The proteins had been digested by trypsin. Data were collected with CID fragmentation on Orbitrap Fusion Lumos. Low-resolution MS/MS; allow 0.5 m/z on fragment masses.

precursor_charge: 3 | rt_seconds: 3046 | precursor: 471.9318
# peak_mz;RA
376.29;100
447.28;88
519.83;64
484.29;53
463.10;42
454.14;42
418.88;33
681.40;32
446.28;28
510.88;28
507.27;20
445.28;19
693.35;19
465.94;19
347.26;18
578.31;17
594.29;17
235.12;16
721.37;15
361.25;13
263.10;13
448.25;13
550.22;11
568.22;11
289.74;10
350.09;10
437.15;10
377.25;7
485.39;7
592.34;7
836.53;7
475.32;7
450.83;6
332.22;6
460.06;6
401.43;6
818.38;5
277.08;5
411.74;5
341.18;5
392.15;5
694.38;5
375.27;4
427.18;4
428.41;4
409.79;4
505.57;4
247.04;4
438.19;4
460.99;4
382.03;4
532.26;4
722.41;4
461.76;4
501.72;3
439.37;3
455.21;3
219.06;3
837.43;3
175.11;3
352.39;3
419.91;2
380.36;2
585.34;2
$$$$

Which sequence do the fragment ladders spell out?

The precursor ion at m/z 471.9318 carries charge 3+, so its neutral mass is 1412.774 Da.

Series: y; read from: C-terminus; start: water plus a proton (19.018):
y1 376.29: +357.27 = K(+229.16)
y2 447.28: +70.99 = A
y3 578.31: +131.03 = M
y4 693.35: +115.04 = D
Intact peptide (MH+) less the final y ion: 720.43 = residues not identified by this step

b series, read from the N-terminus, beginning at a proton (1.007):
b2 445.28: +444.27 = maybe K(+229.16) + S; order not shown
b3 592.34: +147.06 = F
b4 721.37: +129.03 = E
b5 836.53: +115.16 = D
How far from the last b ion to MH+ minus water? 559.24 = residues not identified by this step

Combined: {444.27}FEDMAK[TMT6plex]. These steps give only the mass of each gap.

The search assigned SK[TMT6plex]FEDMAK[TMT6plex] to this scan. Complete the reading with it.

- SK[TMT6plex]: calculated 444.290, observed 444.27
Total: 1412.774 Da calculated, 1412.774 Da from the precursor.

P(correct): 0.99
Annotated peaks: 376.29 [y1 +K[TMT6plex]], 447.28 [y2 +A], 578.31 [y3 +M], 289.74 [y3++], 693.35 [y4 +D], 347.26 [y4++], 411.74 [y5++ +E], 445.28 [b2 +SK[TMT6plex]], 592.34 [b3 +F], 721.37 [b4 +E], 361.25 [b4++], 836.53 [b5 +D], 418.88 [b5++], 484.29 [b6++ +M], 519.83 [b7++ +A], 818.38 [b5-H2O], 510.88 [b7-H2O++], 465.94 [precursor-H2O+++], 377.25 [y1 M+1], 448.25 [y2 M+1], 694.38 [y4 M+1], 722.41 [b4 M+1], 837.43 [b5 M+1]